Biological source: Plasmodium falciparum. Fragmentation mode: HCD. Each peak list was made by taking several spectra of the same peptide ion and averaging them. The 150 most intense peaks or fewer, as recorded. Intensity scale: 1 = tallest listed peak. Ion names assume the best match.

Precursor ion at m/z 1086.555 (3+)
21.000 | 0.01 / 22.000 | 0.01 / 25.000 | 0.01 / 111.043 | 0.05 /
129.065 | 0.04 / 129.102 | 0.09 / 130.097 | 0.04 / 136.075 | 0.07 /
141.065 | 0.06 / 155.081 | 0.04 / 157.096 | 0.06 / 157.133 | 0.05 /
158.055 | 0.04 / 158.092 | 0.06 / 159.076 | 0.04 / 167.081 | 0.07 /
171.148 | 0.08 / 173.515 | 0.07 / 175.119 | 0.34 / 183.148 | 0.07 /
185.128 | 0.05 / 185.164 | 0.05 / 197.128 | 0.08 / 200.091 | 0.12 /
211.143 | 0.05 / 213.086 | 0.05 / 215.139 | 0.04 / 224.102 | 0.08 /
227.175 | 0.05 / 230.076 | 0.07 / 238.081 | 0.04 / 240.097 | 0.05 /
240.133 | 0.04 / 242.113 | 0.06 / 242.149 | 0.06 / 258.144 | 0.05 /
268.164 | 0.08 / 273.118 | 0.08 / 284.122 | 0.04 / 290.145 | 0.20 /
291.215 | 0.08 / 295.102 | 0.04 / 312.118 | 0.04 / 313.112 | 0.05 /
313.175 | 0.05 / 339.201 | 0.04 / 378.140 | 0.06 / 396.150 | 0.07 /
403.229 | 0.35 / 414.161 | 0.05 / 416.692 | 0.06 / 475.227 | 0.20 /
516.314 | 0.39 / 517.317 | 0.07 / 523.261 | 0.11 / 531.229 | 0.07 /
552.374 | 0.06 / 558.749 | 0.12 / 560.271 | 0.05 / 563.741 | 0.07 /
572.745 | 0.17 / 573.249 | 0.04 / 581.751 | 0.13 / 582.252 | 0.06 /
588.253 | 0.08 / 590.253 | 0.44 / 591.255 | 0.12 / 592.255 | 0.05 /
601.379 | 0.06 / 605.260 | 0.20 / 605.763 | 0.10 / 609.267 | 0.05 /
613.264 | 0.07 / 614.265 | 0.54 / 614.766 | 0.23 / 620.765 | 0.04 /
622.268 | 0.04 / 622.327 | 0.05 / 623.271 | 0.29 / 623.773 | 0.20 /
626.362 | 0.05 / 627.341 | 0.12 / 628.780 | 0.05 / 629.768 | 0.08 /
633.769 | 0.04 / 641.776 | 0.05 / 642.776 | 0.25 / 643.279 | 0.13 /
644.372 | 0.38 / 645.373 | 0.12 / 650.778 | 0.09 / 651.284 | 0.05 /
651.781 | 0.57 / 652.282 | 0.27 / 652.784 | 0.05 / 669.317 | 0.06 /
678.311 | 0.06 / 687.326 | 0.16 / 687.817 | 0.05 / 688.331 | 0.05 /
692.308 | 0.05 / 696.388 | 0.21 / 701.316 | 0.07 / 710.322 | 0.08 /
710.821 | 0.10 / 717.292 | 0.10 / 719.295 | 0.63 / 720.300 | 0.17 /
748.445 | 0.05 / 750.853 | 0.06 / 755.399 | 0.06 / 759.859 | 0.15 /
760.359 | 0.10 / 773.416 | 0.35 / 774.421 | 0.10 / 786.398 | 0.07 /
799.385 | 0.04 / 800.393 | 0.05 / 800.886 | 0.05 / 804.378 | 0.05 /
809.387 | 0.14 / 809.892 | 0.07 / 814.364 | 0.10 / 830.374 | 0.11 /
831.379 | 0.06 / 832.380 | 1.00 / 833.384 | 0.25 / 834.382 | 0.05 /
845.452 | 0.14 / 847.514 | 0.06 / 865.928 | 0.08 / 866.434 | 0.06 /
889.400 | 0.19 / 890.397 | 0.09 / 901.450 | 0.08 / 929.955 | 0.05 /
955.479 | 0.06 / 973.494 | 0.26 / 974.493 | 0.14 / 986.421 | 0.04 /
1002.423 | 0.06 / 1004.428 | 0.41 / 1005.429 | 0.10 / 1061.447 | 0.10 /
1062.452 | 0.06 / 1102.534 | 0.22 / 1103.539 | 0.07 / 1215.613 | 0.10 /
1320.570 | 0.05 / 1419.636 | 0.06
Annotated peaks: 129.065 is internal AG, 129.102 is internal GV-CO, 141.065 is internal GT-H2O, 157.096 is internal GV, 157.133 is internal LA-CO, 158.092 is y1-NH3, 159.076 is internal GT, 175.119 is y1, 185.128 is internal LA, 227.175 is internal LL, 230.076 is internal GDG, 240.133 is internal TGV-H2O, 242.149 is internal QL, 258.144 is internal TGV, 273.118 is y2-NH3, 290.145 is y2, 403.229 is y3, 475.227 is b3, 516.314 is y4, 517.317 is y4 M+1, 590.253 is b4, 591.255 is b4 M+1, 592.255 is b4 M+2, 626.362 is y5-H2O, 627.341 is y5-NH3, 644.372 is y5, 645.373 is y5 M+1, 719.295 is b5, 720.300 is b5 M+1, 755.399 is y6-H2O, 773.416 is y6, 774.421 is y6 M+1, 804.378 is a6, 814.364 is b6-H2O, 832.380 is b6, 833.384 is b6 M+1, 834.382 is b6 M+2, 889.400 is b7, 890.397 is b7 M+1, 955.479 is y8-H2O, 973.494 is y8, 974.493 is y8 M+1, 986.421 is b8-H2O, 1004.428 is b8, 1005.429 is b8 M+1, 1061.447 is b9, 1062.452 is b9 M+1, 1102.534 is y9, 1103.539 is y9 M+1, 1215.613 is y10, 1320.570 is b12, 1419.636 is b13
Peptide call: [+144.1021]-SQDDEIGDGTTGVVVLAGALLEEAEQLLDR
Reliability: 99%
Next best: none
Theoretical neutral mass: 3256.6432 Da; Explained intensity: 49%; Bonds covered: 18 of 29; Residues the ladder does not order: S1-D3, T10-G12, V14-L20, E23-A24